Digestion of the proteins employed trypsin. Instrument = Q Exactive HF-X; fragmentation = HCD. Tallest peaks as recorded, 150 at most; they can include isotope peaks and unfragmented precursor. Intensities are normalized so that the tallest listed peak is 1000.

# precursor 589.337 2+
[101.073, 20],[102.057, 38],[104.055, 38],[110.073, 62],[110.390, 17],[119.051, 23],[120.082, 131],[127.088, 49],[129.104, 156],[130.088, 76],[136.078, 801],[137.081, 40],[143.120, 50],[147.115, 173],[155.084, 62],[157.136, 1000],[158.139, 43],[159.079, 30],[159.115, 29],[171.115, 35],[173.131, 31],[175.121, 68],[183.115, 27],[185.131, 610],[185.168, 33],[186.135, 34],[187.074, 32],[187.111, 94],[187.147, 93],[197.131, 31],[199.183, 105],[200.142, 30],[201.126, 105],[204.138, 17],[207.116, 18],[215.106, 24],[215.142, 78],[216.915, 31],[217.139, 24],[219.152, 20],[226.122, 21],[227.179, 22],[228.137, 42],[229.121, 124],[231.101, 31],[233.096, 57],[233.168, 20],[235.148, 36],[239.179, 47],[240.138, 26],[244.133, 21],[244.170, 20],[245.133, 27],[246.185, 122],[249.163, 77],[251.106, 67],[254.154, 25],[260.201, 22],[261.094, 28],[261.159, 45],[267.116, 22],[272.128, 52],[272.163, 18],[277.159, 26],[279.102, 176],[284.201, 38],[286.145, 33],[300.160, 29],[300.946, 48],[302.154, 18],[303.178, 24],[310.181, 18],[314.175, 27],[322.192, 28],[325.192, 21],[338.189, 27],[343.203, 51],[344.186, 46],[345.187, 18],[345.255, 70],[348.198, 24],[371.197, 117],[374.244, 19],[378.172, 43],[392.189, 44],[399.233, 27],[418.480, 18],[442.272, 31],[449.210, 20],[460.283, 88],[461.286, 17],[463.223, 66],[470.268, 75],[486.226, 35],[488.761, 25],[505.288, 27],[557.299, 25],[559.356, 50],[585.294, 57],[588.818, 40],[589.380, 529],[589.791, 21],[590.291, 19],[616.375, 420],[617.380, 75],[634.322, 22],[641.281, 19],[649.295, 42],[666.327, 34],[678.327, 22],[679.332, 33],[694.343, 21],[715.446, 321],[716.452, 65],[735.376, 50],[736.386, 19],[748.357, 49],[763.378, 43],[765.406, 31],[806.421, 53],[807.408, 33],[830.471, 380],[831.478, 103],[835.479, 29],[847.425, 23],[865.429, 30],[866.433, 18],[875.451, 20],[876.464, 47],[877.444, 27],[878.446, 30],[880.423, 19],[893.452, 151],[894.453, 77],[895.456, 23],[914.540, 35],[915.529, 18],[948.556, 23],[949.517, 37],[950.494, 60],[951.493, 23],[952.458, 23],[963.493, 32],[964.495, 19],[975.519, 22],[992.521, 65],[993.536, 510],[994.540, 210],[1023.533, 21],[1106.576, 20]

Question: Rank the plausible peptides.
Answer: ALYDVGVDVVK (confident, 99%)

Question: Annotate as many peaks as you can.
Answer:
147.115 y1 +K
246.185 y2 +V
345.255 y3 +V
460.283 y4 +D
559.356 y5 +V
616.375 y6 +G
715.446 y7 +V
830.471 y8 +D
993.536 y9 +Y
185.131 b2 +AL
348.198 b3 +Y
463.223 b4 +D
129.104 y1-H2O
130.088 y1-NH3
442.272 y4-H2O
975.519 y9-H2O
488.761 y9-NH3^2
157.136 a2
187.111 int(DV-CO)
215.106 int(DV)
249.163 int(LY-CO)
251.106 int(YD-CO)
272.128 int(DVG)
277.159 int(LY)
279.102 int(YD)
314.175 int(VDV)
371.197 int(DVGV)
378.172 int(YDV)
392.189 int(LYD)
136.078 imm Y
137.081 imm Y+i
158.139 a2+i
186.135 b2+i
461.286 y4+i
617.380 y6+i
716.452 y7+i
831.478 y8+i
994.540 y9+i